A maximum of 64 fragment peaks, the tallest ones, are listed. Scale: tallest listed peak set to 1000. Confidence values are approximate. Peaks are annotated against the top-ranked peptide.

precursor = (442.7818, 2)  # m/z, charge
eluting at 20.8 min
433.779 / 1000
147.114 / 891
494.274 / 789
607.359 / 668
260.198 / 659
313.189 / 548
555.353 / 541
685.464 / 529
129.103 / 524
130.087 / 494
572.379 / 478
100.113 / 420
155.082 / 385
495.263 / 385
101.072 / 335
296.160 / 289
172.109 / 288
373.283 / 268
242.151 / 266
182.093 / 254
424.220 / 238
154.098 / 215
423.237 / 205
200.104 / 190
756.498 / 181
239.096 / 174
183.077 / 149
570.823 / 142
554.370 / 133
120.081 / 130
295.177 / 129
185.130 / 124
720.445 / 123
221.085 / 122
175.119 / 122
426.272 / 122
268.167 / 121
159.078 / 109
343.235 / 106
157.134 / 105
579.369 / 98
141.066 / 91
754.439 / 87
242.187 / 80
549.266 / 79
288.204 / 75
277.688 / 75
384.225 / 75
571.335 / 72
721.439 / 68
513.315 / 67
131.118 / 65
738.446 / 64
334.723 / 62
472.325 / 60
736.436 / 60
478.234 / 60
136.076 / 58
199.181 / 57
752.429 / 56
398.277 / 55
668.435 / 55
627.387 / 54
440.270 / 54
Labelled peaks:
ion	m/z
y1	147.11
y2	260.20
y3	373.28
y5	572.38
y6	685.46
y6^2	343.24
y7	756.50
b2	200.10
b3	313.19
y1-H2O	129.10
y1-NH3	130.09
y2-H2O	242.19
y5-NH3	555.35
y6-NH3	668.44
y6-NH3^2	334.72
b2-H2O	182.09
b2-NH3	183.08
b3-H2O	295.18
b3-NH3	296.16
b4-H2O	423.24
b4-NH3	424.22
b5-H2O	494.27
b5-NH3	495.26
b6-H2O	607.36
b7-H2O	720.45
a1	101.07
a2	172.11
prec-H2O^2	433.78
int(AL-CO)	157.13
int(AL)	185.13
int(LQ)	242.15
int(ALQA)	384.23
int(LQAL)	426.27
First choice: QALQALLK 99%
Mods: none
Calculated mass: 883.5491 Da
Matched intensity: 76%
Cleavages seen: 6 of 7
Protein match: Protein chibby homolog 2 (CBY2, Q8NA61)
Location: 364-371
Protein's organism: Homo sapiens
Order not fixed by the main ion series: Q4-A5

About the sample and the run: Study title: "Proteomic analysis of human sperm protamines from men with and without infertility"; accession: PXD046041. Source organism: Homo sapiens. Experimental condition: material: sperm; extract: acid-extracted protamines, gel bands of protamine 1 and 2. enzyme=trypsin. MS/MS acquired on Orbitrap Fusion Lumos.